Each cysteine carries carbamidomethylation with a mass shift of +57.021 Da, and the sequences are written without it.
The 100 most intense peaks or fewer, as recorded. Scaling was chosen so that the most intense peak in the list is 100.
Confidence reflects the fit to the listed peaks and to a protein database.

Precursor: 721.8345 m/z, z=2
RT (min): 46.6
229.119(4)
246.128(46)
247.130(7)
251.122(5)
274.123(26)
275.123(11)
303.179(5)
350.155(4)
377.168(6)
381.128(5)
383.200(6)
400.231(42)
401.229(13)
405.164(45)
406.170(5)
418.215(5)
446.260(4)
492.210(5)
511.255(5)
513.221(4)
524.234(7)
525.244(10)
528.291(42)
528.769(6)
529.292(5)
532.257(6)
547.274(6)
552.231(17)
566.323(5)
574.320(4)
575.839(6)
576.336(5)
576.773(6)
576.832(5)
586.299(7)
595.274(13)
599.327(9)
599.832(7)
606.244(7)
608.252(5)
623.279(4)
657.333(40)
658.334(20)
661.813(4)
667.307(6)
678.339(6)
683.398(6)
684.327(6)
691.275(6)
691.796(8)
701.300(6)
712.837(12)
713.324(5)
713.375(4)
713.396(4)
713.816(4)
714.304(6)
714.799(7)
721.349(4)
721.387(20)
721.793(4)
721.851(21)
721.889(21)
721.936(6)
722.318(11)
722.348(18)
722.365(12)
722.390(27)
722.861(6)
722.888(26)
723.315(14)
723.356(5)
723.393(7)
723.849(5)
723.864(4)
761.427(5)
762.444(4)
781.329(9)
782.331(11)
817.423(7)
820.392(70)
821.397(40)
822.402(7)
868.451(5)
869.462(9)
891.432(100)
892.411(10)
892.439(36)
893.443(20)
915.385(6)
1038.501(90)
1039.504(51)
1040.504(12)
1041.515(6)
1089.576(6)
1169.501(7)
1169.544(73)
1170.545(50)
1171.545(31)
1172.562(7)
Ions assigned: 303.179: y2 +QR, 400.231: y3 +P, 528.291: y4 +Q, 657.333: y5 +E, 820.392: y6 +Y, 891.432: y7 +A, 1038.501: y8 +F, 1169.544: y9 +M, 274.123: b2 +CI, 405.164: b3 +M, 552.231: b4 +F, 623.279: b5 +A, 915.385: b7 +YE, 383.200: y3-NH3, 246.128: a2, 377.168: a3, 524.234: a4, 595.274: a5, 712.837: p-H2O(2+), 713.324: p-NH3(2+), 350.155: internal-MFA, 492.210: internal-AYEQ, 513.221: internal-MFAY, 247.130: a2 13C, 406.170: b3 13C, 529.292: y4 13C, 658.334: y5 13C, 821.397: y6 13C, 822.402: y6 13C2, 892.439: y7 13C, 893.443: y7 13C2, 1039.504: y8 13C, 1040.504: y8 13C2, 1041.515: y8 13C3, 1170.545: y9 13C, 1171.545: y9 13C2
Matches: {"CIMFAYEQPQR": 0.99}
Mods: only the fixed ones | Calculated monoisotopic mass: 1441.6482 Da | Error: +4.3 ppm | Matched intensity: 65% | Backbone bonds with an ion: 8 of 10 | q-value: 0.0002 | Precursor neutral mass: 1441.654 Da | Order not shown by the fragments: C1-I2, Q10-R11

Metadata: Sample origin: Adineta vaga. Experimental condition: material: whole animal soluble protein extract. Protease: trypsin. Instrument of acquisition: timsTOF Pro.